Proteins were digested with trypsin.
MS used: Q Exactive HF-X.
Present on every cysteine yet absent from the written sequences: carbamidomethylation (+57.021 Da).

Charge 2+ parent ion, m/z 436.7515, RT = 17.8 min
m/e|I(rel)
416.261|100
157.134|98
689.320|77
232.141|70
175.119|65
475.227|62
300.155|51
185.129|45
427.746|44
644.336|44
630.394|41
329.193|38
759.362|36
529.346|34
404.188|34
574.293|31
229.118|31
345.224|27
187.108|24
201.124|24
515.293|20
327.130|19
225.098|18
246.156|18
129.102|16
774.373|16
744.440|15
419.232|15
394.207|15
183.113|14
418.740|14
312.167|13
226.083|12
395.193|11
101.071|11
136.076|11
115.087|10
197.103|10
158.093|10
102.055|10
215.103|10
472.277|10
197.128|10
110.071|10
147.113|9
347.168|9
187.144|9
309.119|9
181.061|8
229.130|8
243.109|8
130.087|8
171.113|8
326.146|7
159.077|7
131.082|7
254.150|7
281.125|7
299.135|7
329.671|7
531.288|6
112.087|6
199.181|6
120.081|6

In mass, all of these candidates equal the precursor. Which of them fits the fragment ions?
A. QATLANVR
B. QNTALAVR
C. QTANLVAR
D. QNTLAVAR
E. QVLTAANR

Answer: D

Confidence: very strong, 99%
Marked peaks:
- 101.07: a_1+
- 112.09: imm(R-NH3)
- 158.09: y_1-NH3+
- 175.12: y_1+
- 225.10: b_2-H2O+
- 226.08: b_2-NH3+
- 229.13: y_2-NH3+
- 243.11: b_2+
- 246.16: y_2+
- 326.15: b_3-H2O+
- 327.13: b_3-NH3+
- 345.22: y_3+
- 416.26: y_4+
- 427.75: precursor-H2O++
- 529.35: y_5+
- 630.39: y_6+
- 744.44: y_7+